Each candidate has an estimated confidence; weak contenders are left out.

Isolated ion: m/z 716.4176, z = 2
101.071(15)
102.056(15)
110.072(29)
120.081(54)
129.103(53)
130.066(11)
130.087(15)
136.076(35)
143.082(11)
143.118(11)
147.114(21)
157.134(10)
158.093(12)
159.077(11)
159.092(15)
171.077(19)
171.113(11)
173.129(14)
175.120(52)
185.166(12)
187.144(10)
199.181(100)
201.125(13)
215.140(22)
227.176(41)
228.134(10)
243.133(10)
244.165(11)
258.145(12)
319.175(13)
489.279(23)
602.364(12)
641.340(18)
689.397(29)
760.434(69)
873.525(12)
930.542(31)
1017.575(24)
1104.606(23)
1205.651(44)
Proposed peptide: IITSSGIASLGIGSR
Confidence: 99%
Other contenders: none
Mods: none | Formula: C61H110N18O21 | Calculated monoisotopic mass: 1430.8093 Da | Backbone bonds with an ion: 11 of 14 | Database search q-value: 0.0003 | Source protein: Collagen type VI alpha 3 chain (COL6A3, A0A286XZP1) | Position in protein: 922-936 | Measured neutral mass: 1430.821 Da
Fragment annotation:
101.071(15) "?"
102.056(15) "?"
110.072(29) "?"
120.081(54) "?"
129.103(53) "?"
130.066(11) "?"
130.087(15) "?"
136.076(35) "?"
143.082(11) "?"
143.118(11) "int(GI-28)"
147.114(21) "?"
157.134(10) "?"
158.093(12) "y1-17"
159.077(11) "int(AS)"
159.092(15) "?"
171.077(19) "?"
171.113(11) "int(GI)"
173.129(14) "int(SL-28)"
175.120(52) "y1"
185.166(12) "?"
187.144(10) "int(IT-28)"
199.181(100) "a2"
201.125(13) "int(SL)"
215.140(22) "int(IT)"
227.176(41) "b2"
228.134(10) "int(GIG)"
243.133(10) "?"
244.165(11) "?"
258.145(12) "int(SGI)"
319.175(13) "y3"
489.279(23) "y5"
602.364(12) "y6"
641.340(18) "?"
689.397(29) "y7"
760.434(69) "y8"
873.525(12) "y9"
930.542(31) "y10"
1017.575(24) "y11"
1104.606(23) "y12"
1205.651(44) "y13"

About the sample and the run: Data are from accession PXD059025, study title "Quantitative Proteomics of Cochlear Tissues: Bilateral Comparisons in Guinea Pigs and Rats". The study covers Rattus norvegicus and Cavia porcellus. Recorded for this sample: run type: fraction series; material: cochlea (whole tissue); health: healthy; extract: SDS-PAGE in-gel trypsin digest; fraction: gel slice 2. Proteolysis: trypsin. Recorded with HCD fragmentation (instrument: Q Exactive).